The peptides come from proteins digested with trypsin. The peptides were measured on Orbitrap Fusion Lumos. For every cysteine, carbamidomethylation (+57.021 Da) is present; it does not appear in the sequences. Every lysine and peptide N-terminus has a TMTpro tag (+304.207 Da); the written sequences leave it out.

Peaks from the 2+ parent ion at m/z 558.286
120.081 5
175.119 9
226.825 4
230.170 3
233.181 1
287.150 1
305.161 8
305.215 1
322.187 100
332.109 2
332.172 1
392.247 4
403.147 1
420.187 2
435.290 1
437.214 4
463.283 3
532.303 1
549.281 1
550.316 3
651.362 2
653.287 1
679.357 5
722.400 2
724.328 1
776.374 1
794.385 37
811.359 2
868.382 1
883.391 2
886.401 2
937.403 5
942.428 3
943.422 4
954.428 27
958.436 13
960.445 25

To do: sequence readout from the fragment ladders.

Since the precursor at m/z 558.286 has charge 2+, its neutral mass is 1114.557 Da.

Reading from the C-terminal end, the y series starts at water plus a proton (19.018):
y1 175.119: +156.101 = R
y2 322.187: +147.068 = F
y3 437.214: +115.027 = D
y5 653.287: +216.073 = a gap consistent with D + T, or E + S
y6 724.328: +71.041 = A
Mass difference, last y ion to MH+: 391.24 = S with the terminal +304.21

In the b series, reading runs from the N-terminus and begins at a proton (1.007):
b1 392.247: +391.240 = S with the terminal +304.21
b2 463.283: +71.036 = A
b3 550.316: +87.033 = S
b4 679.357: +129.041 = E
b5 794.385: +115.028 = D
Step from the last b ion to MH+ less water: 303.17 = a gap consistent with F + R

The peptide that matches is SASEDFR, with a calculated mass of 1114.558 Da.

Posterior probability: 0.99
Peaks accounted for: 322.187 y2 | 794.385 b5 | 175.119 y1 | 305.161 y2-NH3 | 679.357 b4 | 120.081 Imm-F | 437.214 y3 | 392.247 b1 | 550.316 b3 | 463.283 b2 | 420.187 y3-NH3 | 651.362 a4 | 332.109 internal SED | 549.281 p-H2O²⁺ | 724.328 y6 | 532.303 b3-H2O | 776.374 b5-H2O | 435.290 a2 | 403.147 internal ASED | 305.215 tag ion | 653.287 y5